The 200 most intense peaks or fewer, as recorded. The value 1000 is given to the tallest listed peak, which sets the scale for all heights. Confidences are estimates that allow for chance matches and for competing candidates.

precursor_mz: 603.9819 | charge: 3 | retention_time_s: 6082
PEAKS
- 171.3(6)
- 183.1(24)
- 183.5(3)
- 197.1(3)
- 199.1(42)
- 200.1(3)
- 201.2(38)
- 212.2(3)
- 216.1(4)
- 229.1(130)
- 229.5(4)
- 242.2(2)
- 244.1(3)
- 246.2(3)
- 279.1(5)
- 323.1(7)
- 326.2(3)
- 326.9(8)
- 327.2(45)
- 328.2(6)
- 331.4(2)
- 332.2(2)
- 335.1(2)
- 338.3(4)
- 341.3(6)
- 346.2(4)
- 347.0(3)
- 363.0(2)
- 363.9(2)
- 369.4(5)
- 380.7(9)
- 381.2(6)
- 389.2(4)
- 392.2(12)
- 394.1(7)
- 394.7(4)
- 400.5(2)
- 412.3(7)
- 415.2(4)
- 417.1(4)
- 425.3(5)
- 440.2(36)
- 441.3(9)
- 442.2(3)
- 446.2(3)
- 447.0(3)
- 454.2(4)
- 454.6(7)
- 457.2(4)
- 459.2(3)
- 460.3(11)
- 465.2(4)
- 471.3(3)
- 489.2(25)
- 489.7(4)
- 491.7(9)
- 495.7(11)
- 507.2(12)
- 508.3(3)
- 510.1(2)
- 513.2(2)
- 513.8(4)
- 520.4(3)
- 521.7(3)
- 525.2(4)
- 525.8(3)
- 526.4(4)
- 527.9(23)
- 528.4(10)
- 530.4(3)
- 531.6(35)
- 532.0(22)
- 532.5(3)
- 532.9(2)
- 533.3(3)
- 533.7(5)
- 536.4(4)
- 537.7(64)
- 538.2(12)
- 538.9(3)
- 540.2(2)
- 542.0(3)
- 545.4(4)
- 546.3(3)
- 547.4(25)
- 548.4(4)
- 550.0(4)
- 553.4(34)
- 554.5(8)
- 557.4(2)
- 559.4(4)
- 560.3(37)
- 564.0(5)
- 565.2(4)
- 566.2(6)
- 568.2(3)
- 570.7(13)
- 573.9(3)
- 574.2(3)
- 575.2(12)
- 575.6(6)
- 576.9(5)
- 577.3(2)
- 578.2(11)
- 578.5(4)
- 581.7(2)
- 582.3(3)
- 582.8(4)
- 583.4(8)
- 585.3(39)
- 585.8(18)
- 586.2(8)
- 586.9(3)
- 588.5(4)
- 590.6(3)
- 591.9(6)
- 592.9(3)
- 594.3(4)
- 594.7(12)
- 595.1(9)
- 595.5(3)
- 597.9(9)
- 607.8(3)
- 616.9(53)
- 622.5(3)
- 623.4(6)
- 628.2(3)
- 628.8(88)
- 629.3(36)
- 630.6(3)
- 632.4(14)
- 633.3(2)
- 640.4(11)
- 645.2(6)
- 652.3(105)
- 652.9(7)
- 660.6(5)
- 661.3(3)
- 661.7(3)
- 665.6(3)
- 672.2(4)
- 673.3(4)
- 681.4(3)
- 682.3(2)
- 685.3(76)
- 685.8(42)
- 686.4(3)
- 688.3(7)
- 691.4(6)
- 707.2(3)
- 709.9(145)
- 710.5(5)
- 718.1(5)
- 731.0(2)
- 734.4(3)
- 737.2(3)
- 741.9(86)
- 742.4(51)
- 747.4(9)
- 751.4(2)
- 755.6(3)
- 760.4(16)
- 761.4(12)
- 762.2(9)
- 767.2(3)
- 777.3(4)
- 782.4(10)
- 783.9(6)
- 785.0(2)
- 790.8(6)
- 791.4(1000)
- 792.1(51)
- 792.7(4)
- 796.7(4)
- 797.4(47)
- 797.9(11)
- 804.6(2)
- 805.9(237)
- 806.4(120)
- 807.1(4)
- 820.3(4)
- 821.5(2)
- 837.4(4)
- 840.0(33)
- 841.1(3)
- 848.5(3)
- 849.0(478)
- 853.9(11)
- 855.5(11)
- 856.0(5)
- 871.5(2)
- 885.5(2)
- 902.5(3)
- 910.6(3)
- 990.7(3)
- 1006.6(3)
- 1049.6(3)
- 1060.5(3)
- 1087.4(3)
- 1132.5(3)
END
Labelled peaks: 201.2 a2; 229.1 b2; 489.2 b4-18; 547.4 y4; 548.4 y4 iso1; 616.9 y11^2; 652.3 y12^2; 709.9 y13^2; 791.4 y14^2; 840.0 y15-18^2; 849.0 y15^2
Sequence: IDYDALEASATLFRPK
Est. probability: 99%
PTMs: none
Theoretical neutral mass: 1808.9309 Da
Precursor error: -3.9 ppm
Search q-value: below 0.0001
Observed mass: 1808.924 Da

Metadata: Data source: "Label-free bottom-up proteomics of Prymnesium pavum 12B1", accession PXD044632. The sample was sourced from Prymnesium parvum. Recorded for this sample: strain: 12B1; material: lyophilized cell pellet; extract: tryptic peptides (urea/SDS lysate). The enzyme used for digestion was trypsin. Instrument: Orbitrap Fusion, CID. MS2 resolution: low (0.5 m/z tolerance).